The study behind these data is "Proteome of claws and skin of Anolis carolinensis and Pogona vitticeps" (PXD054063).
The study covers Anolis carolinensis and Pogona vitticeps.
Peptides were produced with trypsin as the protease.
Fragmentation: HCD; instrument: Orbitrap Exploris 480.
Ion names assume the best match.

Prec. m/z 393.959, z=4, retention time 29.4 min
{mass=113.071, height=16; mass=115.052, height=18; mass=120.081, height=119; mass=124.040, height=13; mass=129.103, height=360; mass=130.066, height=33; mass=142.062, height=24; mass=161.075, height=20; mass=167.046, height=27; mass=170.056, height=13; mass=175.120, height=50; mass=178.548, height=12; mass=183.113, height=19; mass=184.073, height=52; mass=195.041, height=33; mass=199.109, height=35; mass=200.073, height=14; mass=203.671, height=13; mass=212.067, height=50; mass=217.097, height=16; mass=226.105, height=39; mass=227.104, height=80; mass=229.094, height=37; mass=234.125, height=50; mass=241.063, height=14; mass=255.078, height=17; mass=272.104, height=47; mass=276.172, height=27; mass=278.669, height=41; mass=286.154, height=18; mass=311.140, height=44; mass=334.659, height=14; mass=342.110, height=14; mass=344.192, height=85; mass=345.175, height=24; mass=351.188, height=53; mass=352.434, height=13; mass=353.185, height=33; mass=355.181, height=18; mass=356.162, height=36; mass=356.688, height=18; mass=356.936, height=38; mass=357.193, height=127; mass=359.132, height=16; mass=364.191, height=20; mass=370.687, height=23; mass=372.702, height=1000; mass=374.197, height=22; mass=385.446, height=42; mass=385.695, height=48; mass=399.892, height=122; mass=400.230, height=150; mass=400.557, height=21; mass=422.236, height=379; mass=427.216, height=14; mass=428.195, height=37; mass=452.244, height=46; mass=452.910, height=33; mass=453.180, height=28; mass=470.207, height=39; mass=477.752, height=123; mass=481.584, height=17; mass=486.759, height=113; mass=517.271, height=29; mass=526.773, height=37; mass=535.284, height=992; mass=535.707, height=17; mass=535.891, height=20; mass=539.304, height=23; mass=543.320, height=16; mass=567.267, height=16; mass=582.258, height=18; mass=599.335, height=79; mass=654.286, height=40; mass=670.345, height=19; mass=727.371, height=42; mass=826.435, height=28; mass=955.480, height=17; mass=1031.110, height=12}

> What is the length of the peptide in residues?
Its length is 14 residues.

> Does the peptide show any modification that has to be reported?
Negative.

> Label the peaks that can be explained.
372.702 -> y7++; 535.284 -> y10++; 422.236 -> y8++; 400.230 -> y4; 357.193 -> y10+++; 477.752 -> y9-H2O++; 399.892 -> y11+++; 120.081 -> Imm-F; 486.759 -> y9++; 344.192 -> y6++; 227.104 -> int(PE); 599.335 -> y11++; 212.067 -> b2-NH3; 175.120 -> y1; 727.371 -> y7-NH3; 278.669 -> y5++; 229.094 -> b2; 526.773 -> y10-NH3++; 199.109 -> int(PE-CO); 826.435 -> y8-NH3; 276.172 -> int(FK); 345.175 -> int(GMR); 539.304 -> y5-NH3; 364.191 -> y7-NH3++; 670.345 -> y6-NH3; 286.154 -> y3-NH3; 955.480 -> y9-NH3

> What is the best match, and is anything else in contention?
NNFKPEVGMRPGAR
Confidence: 0.99

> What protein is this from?
Collagen alpha-1(XII) chain isoform X1 (COL12A1, A0ABM5GDJ7, Pogona vitticeps), residues 1287 to 1300.

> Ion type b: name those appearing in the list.
b2.

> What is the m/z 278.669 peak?
m/z 278.669 = y5++; the last 5 residues (RPGAR), charge 2+.

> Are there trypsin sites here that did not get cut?
Zero.